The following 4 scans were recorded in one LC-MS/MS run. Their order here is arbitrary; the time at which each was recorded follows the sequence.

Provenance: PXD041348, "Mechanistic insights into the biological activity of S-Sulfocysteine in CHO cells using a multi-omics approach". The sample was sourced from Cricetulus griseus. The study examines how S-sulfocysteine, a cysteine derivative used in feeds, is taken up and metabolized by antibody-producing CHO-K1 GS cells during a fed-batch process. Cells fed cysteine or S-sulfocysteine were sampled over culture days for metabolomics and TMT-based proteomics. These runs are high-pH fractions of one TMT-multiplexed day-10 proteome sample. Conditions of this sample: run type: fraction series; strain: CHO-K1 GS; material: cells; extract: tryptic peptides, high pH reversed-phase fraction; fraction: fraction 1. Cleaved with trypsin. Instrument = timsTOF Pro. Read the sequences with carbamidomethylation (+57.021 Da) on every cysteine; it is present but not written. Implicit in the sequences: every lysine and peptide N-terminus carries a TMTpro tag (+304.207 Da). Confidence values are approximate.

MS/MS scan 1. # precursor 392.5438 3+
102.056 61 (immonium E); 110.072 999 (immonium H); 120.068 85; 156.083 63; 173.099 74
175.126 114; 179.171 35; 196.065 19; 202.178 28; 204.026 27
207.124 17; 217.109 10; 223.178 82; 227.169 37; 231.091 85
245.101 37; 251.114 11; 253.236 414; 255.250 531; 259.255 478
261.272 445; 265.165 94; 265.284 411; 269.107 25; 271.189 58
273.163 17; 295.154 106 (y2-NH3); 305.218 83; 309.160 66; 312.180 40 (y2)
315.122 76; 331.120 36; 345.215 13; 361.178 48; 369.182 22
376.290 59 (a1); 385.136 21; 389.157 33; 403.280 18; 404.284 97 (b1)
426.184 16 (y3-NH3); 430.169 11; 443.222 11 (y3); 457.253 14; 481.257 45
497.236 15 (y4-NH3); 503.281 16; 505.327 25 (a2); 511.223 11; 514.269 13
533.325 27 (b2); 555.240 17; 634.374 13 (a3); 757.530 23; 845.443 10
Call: VEEAMHR
Conf.: probable
Elution time: 43.3 minutes

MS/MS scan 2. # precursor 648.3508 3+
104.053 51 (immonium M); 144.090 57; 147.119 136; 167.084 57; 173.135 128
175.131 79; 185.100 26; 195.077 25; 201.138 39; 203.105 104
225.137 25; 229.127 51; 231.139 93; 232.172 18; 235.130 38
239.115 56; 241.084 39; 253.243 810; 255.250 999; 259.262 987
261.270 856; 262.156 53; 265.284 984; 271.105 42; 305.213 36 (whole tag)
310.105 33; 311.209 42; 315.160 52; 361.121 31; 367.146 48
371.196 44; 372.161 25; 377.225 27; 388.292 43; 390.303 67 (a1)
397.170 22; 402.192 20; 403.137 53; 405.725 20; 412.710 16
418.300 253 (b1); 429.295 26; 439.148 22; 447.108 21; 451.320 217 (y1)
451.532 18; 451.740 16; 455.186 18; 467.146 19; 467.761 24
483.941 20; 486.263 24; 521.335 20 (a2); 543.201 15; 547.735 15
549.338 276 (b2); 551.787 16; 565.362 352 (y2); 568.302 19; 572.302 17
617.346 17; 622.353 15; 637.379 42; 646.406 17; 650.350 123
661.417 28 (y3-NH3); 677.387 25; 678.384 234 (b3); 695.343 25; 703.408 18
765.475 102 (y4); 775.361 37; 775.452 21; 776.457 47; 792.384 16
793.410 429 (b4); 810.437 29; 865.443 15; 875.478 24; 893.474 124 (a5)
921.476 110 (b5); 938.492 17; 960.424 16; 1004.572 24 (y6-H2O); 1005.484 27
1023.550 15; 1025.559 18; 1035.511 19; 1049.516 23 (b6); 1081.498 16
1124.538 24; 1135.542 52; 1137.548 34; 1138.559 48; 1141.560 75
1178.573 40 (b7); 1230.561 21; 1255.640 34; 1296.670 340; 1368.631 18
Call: IMEDQQESLNK
Conf.: secure
Elution time: 91.3 minutes

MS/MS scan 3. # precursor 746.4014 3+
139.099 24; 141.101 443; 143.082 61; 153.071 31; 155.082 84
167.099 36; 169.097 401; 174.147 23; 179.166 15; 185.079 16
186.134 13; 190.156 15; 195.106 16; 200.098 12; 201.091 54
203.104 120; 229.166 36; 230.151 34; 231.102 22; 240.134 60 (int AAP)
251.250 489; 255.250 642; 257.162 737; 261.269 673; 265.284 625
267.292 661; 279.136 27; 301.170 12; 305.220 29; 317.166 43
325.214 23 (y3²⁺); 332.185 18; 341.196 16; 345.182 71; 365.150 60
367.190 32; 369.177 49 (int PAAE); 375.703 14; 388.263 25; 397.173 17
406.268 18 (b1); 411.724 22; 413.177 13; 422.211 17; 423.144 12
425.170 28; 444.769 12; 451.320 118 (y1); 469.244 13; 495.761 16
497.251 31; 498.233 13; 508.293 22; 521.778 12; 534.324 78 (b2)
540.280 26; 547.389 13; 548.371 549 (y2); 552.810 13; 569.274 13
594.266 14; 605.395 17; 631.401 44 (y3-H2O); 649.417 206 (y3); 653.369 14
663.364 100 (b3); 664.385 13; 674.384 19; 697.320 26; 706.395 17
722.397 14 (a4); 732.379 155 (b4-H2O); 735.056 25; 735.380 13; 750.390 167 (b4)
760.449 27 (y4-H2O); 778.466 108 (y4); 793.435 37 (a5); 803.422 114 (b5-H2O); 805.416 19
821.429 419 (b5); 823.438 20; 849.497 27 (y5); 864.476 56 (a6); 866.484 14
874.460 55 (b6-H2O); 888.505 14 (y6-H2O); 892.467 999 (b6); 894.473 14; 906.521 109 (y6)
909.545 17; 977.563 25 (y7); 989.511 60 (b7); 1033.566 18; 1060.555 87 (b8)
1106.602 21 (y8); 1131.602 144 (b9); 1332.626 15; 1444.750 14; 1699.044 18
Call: TQESAAPAAEAGAETPK
Conf.: secure
Elution time: 69.7 minutes

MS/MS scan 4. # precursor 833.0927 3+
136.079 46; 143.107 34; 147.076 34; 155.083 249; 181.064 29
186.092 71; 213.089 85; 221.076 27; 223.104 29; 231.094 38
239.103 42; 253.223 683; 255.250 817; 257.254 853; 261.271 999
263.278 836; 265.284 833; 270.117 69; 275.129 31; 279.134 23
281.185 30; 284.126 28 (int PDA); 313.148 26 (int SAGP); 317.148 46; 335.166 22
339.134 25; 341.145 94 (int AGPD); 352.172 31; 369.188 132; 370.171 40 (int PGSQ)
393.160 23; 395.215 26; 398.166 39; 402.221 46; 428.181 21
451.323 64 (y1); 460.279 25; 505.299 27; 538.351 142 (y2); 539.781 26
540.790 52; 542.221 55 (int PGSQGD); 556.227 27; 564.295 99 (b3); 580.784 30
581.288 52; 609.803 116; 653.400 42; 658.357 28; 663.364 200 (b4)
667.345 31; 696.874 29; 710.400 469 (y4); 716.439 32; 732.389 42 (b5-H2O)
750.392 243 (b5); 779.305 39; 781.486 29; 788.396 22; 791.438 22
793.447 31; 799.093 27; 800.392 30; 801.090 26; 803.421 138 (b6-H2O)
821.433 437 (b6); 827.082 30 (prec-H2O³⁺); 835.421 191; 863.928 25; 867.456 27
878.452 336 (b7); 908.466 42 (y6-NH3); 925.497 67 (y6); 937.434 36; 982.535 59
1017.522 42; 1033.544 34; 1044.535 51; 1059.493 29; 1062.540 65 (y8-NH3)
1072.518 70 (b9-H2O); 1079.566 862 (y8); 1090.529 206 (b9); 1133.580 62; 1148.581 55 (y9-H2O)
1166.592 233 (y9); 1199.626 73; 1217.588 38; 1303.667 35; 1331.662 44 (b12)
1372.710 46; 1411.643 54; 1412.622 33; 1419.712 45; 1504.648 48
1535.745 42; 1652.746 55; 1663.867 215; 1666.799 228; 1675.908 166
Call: SGDVSAGPDAGLSPGSQGDSK
Conf.: secure
Elution time: 79.7 minutes